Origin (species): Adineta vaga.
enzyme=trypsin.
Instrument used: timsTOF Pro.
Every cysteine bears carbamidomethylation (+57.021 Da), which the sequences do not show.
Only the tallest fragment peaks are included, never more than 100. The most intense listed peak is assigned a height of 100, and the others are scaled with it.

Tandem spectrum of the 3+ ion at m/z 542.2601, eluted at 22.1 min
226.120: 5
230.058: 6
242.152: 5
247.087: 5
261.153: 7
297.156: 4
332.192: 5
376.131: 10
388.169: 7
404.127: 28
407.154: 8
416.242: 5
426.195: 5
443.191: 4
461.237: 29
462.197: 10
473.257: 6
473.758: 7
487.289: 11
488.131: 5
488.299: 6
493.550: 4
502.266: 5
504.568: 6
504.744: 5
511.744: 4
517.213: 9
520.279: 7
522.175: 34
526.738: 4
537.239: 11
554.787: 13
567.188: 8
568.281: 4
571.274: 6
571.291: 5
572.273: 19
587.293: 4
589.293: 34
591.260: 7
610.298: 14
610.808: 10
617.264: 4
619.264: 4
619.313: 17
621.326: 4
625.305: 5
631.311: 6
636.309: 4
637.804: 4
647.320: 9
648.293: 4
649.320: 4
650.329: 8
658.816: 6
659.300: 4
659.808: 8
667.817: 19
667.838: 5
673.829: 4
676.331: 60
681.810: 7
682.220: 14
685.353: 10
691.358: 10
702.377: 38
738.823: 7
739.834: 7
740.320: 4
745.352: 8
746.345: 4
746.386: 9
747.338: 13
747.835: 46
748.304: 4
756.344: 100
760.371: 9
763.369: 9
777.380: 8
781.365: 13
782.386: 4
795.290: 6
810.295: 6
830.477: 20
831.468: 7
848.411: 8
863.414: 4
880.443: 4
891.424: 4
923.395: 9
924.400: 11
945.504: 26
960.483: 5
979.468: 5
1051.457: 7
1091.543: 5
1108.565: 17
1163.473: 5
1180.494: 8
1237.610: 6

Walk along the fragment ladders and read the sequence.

Since the precursor at m/z 542.2601 has charge 3+, its neutral mass is 1623.758 Da.

With water plus a proton (19.018) as the starting point, the y ladder from the C-terminus reads:
y2 261.153: +242.135 = a gap that may be E + L/I, or K + N (this step gives no order)
y3 332.192: +71.039 = A
y4 461.237: +129.045 = E
y5 589.293: +128.056 = Q
y6 702.377: +113.084 = L/I
y7 830.477: +128.100 = K
y8 945.504: +115.027 = D
y9 1108.565: +163.061 = Y
y10 1237.610: +129.045 = E
From the final y ion to the whole peptide (MH+): 387.16 = a gap that this step does not resolve

b ladder (N-terminus first), start = proton (1.007):
b? 388.169: +387.162 = a gap that this step does not resolve
b? 517.213: +129.044 = E
b? 795.290: +278.077 = a gap that may be D + Y, or M + M(+15.99) (this step gives no order)
b? 923.395: +128.105 = K

Reading, N- to C-terminus: <387.162>EYDKLQEA<242.135> (unresolved stretches are given as masses). Leu and Ile weigh the same, so both are written L.

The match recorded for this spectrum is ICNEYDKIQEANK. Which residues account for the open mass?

Gap 387.162 -> IC[Carbamidomethyl]N (387.158)
Gap 242.135 -> NK (242.138)
Peptide mass: 1623.756 Da (calculated).

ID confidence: confident
Interpreted peaks: 242.152: internal-IQ | 261.153: y2 | 332.192: y3 | 388.169: b3 | 404.127: internal-CNE | 407.154: internal-NEY | 443.191: internal-QEAN | 461.237: y4 | 462.197: b7²⁺ | 473.257: y8²⁺ | 504.568: y12³⁺ | 517.213: b4 | 520.279: internal-YDKI | 554.787: y9²⁺ | 567.188: internal-CNEY | 571.291: y5-H2O | 572.273: y5-NH3 | 589.293: y5 | 610.298: y10-H2O²⁺ | 619.313: y10²⁺ | 667.817: y11-NH3²⁺ | 676.331: y11²⁺ | 685.353: y6-NH3 | 702.377: y6 | 739.834: b12²⁺ | 747.338: y12-H2O²⁺ | 747.835: y12-NH3²⁺ | 756.344: y12²⁺ | 795.290: b6 | 830.477: y7 | 923.395: b7 | 945.504: y8 | 1091.543: y9-NH3 | 1108.565: y9 | 1237.610: y10